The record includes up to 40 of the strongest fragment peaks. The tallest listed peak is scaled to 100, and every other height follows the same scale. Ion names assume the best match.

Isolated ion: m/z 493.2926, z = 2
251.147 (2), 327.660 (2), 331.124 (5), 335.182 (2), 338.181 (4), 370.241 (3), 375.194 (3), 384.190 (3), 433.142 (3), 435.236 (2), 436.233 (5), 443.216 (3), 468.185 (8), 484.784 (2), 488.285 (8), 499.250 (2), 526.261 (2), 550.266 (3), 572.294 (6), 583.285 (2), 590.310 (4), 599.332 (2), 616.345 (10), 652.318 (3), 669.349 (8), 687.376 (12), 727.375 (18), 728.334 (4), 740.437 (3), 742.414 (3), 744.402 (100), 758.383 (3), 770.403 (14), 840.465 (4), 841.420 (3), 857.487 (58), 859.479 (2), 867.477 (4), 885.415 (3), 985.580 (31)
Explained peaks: {"y6-H2O++": 335.182, "b4": 370.241, "y3": 375.194, "prec-NH3++": 484.784, "y4": 488.285, "y5": 616.345, "y6": 687.376, "y7-NH3": 727.375, "b7": 740.437, "y7": 744.402, "y8-NH3": 840.465, "y8": 857.487, "prec": 985.580}
Best hit: KLGAQLEAR
Chance of being right: 99%
Lower-ranked matches: none close
Modifications: none
Precursor mass error: -1.0 ppm
Matched intensity: 71%
Cleavages seen: 7 of 8
From protein: Guanylate-binding protein 2 (GBP2, P32456)
Protein positions: 381-389
Organism: Homo sapiens
Neutral mass: 984.571 Da
Residues whose order the peaks leave open: A8-R9

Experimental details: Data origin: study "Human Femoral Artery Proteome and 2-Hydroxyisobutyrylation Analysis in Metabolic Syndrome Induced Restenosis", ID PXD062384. The biological material was derived from Homo sapiens. The enzyme used for digestion was trypsin. Acquisition was done on timsTOF Pro. Note that fragments of known charge are reported as if singly charged.